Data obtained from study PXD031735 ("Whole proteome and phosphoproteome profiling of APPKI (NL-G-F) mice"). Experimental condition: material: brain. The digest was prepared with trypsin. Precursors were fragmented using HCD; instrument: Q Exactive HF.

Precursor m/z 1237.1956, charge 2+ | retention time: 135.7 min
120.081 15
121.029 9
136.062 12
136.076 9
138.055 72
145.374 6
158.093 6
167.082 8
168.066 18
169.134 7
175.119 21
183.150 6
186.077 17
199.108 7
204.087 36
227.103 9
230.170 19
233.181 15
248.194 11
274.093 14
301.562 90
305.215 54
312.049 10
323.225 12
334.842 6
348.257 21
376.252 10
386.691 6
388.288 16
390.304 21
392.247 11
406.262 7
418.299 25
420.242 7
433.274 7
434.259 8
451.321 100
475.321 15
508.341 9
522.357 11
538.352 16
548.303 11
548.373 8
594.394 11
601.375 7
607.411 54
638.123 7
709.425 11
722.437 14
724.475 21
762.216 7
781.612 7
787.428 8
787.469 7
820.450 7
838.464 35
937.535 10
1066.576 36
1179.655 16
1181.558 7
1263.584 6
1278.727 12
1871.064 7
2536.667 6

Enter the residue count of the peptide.
It contains 17 residues.

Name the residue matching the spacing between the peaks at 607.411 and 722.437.
The gap amounts to 115.026; the matching residue is aspartate (D) at residue mass 115.027.

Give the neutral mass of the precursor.
2472.377 Da, which is the difference m/z − 1.00728 multiplied by 2.

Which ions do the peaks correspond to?
451.321 y1; 607.411 y3; 722.437 y4; 418.299 b1; 475.321 b2; 709.425 b4; 838.464 b5; 937.535 b6; 1066.576 b7; 1179.655 b8; 1278.727 b9; 820.450 b5-H2O; 390.304 a1; 594.394 a3; 120.081 imm(F); 305.215 cleaved tag

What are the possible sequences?
(tmtpro)-LGFSEVELVQM(ox)VVDGVK(tmtpro) [99%]

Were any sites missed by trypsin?
No missed sites.

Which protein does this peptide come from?
Creatine kinase B-type (Ckb, Q04447), residues 342 to 358.